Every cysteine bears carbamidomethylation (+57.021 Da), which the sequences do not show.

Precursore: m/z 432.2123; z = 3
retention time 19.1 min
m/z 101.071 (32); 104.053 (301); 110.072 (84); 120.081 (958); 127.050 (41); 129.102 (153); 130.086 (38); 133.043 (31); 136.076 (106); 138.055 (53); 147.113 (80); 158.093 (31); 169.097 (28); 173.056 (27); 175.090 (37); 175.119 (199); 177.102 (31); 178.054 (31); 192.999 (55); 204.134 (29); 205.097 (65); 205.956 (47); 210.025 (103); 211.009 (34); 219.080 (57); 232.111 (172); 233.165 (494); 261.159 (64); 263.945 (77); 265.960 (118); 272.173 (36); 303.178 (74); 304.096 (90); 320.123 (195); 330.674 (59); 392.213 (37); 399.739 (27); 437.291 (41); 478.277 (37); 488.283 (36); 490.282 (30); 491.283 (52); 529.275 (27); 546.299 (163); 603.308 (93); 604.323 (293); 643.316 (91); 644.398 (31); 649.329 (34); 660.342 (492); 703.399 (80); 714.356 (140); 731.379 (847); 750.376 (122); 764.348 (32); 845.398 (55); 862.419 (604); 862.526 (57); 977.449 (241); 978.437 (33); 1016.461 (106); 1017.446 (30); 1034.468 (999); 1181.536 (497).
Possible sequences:
* LFGDMANDKQR	99%
Modifications: none; Bonds covered: 9 of 10; Protein: O-methyltransferase family 3 protein (ACA1_052800, L8H7B6); Residues: 16-26; Taxon: Acanthamoeba castellanii; Residues the ladder does not order: D8-K9
Identified fragments: 101.071 Q immonium; 104.053 M immonium; 120.081 F immonium; 158.093 y1-NH3; 173.056 internal GD; 175.119 y1; 177.102 internal FG-CO; 205.097 internal FG; 233.165 a2; 261.159 b2; 303.178 y2; 304.096 internal GDM; 320.123 internal FGD; 330.674 y5^2; 529.275 y4-NH3; 546.299 y4; 643.316 y5-NH3; 660.342 y5; 714.356 y6-NH3; 731.379 y6; 845.398 y7-NH3; 862.419 y7; 977.449 y8; 1016.461 y9-H2O; 1017.446 y9-NH3; 1034.468 y9; 1181.536 y10

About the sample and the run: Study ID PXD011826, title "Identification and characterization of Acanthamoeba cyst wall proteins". Species of origin: Acanthamoeba castellanii str. Neff. Recorded for this sample: strain: Neff; material: purified mature cyst walls. The proteins underwent trypsin digestion.